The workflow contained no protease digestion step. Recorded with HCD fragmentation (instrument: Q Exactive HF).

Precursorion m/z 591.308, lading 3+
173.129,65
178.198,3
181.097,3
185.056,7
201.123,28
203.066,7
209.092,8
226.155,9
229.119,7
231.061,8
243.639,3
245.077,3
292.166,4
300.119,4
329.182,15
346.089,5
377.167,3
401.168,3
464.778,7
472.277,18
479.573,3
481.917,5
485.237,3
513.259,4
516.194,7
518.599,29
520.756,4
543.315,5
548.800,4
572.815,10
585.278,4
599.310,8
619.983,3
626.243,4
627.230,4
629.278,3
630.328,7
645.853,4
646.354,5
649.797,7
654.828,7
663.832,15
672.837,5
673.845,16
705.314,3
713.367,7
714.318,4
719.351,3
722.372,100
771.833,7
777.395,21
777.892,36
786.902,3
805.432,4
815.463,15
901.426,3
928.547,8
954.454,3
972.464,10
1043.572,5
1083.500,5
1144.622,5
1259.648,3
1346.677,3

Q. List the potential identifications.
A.
- SIQPSDTDLGSKAPKEV: 0.99

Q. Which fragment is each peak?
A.
* 173.129 = a2
* 185.056 = int. SD-H2O
* 201.123 = b2
* 203.066 = int. SD
* 226.155 = int. PK
* 229.119 = y2-H2O
* 300.119 = int. PSD
* 329.182 = b3
* 401.168 = int. PSDT
* 464.778 = y9^2
* 472.277 = y4
* 481.917 = y14^3
* 516.194 = int. PSDTD
* 543.315 = y5
* 572.815 = y11^2
* 629.278 = int. PSDTDL
* 630.328 = y12^2
* 673.845 = y13^2
* 713.367 = y14-H2O^2
* 722.372 = y14^2
* 777.395 = y15-H2O^2
* 777.892 = y15-NH3^2
* 815.463 = y8
* 928.547 = y9
* 1043.572 = y10
* 1083.500 = b11-H2O
* 1144.622 = y11
* 1259.648 = y12
* 1346.677 = y13